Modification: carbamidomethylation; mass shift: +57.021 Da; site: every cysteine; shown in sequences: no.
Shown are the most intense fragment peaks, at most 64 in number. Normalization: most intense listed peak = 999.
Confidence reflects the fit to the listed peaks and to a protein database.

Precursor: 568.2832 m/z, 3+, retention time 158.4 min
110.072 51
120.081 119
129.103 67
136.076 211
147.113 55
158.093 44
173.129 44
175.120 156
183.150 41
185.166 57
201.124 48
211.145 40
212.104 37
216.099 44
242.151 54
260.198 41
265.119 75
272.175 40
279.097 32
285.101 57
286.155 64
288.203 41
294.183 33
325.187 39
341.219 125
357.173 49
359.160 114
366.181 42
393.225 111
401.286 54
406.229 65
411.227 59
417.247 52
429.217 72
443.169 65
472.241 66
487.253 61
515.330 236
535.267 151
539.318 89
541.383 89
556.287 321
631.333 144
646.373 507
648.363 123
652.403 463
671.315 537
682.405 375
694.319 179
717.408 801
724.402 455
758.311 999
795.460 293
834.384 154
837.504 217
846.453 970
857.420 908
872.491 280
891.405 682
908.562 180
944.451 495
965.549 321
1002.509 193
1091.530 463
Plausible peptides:
  HM(ox)ASLSDVEAMNLLR (prob. 0.99)
Modifications: oxidation on M2 | Formula: C70H119N21O24S2 | Error: +5.8 ppm | Explained intensity: 33% | Bond coverage: 10 of 14 | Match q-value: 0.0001 | Source protein: Rhoptry neck protein RON3 (BN1205_064400, V4YW47) | Location: 1383-1397 | Measured neutral mass: 1701.828 Da
Interpreted peaks: {"y1 +R": 175.120, "y2 +L": 288.203, "y3 +L": 401.286, "y4 +N": 515.330, "y5 +M": 646.373, "y6 +A": 717.408, "y7 +E": 846.453, "b2 +HM(ox)": 285.101, "b4 +AS": 443.169, "b7 +LSD": 758.311, "y1-NH3": 158.093, "b7-CH4SO": 694.319, "int. NLL": 341.219, "Imm-H": 110.072}

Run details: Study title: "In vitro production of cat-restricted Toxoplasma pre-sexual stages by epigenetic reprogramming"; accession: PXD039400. The study's record names Homo sapiens and Toxoplasma gondii RH. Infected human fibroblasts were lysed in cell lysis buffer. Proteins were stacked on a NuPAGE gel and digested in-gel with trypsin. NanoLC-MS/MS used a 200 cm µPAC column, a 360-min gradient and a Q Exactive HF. Experimental condition: strain: RH AP2XII-1 mAID / AP2XI-2 mAID; material: infected human foreskin fibroblast cells; genotype: AP2XII-1 and AP2XI-2 conditional double knockdown (auxin-inducible degron); treatment: indole-3-acetic acid (AP2 depletion); time: 48 h; medium: DMEM with 10% fetal bovine serum. Cleavage enzyme: trypsin. What were the spectra measured on? Q Exactive HF.